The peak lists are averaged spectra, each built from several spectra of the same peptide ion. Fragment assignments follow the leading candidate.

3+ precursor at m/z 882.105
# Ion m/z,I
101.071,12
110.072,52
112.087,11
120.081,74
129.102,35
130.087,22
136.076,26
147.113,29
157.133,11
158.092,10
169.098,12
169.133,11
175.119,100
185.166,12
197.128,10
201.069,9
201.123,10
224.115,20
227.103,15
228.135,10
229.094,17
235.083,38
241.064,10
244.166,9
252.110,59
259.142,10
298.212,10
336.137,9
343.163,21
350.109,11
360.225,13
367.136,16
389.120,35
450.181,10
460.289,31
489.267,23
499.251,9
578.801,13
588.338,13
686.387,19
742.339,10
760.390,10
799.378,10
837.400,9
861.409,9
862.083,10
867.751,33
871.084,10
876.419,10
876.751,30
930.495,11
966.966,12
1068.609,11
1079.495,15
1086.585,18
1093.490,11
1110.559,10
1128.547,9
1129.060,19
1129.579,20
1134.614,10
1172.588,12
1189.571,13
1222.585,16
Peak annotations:
175.119 y(1)
120.081 immonium F
252.110 b(2)
110.072 immonium H
235.083 b(2)-NH3
460.289 y(4)
876.751 precursor-NH3(3+) isotope
136.076 immonium Y
343.163 int. GGVE
224.115 a(2)
686.387 y(6)
367.136 b(3)
227.103 int. PE
169.133 int. PV-CO
112.087 immonium R-NH3
350.109 b(3)-NH3
197.128 int. PV
876.419 precursor-NH3(3+)
450.181 b(4)-H2O
158.092 y(1)-NH3
760.390 y(14)(2+)
259.142 y(2)-NH3
First choice: NHDTGVSPVFAGGVEY[Carbamyl]AITPEIATR
P(correct): 90%
Competing matches: none in contention
Modifications: carbamylation on Y16
Matched intensity: 50%
Bonds covered: 6 of 24

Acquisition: Organism(s): Escherichia coli. Precursors were fragmented using HCD.